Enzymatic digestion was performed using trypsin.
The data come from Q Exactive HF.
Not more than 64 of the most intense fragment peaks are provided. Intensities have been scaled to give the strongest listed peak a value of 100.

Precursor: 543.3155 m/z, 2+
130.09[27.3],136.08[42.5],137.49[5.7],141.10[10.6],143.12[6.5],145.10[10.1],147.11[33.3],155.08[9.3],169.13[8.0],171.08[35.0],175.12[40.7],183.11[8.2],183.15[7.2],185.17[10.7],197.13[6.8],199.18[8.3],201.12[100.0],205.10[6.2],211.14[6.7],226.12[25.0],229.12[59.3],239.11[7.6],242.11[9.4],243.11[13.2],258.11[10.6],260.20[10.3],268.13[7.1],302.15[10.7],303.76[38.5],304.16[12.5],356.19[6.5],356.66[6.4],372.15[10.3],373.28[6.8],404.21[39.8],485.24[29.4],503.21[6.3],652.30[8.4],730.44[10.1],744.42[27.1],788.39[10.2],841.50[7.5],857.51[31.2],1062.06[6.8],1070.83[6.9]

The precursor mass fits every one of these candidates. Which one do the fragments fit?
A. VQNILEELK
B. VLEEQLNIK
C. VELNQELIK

C, sequence VELNQELIK. Totals of matched b and y ions: 2 for A, 3 for B and 6 for C.

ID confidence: 98%
Assignments: y1-NH3 at 130.09 | y1 at 147.11 | a2 at 201.12 | b2 at 229.12 | y2 at 260.20 | LNQ internal at 356.19 | NQE internal at 372.15 | y3 at 373.28 | ELNQ internal at 485.24 | y6 at 744.42 | y7 at 857.51